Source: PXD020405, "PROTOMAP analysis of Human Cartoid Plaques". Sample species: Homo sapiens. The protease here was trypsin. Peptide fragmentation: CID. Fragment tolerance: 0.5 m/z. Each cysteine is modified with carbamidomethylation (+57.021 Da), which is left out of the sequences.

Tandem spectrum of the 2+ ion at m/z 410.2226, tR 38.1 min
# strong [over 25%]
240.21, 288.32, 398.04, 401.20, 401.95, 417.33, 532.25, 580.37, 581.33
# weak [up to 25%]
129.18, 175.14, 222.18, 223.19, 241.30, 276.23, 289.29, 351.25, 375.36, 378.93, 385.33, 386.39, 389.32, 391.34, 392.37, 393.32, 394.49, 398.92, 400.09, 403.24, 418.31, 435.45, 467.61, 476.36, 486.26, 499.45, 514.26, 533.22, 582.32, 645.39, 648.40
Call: EGTLMIR (0.45); alternatively SSLM(ox)PLR (0.15)
Marked peaks (first sequence): 175.14 = y1 | 288.32 = y2 | 645.39 = b6 | 514.26 = b5-H2O | 532.25 = b5 or y4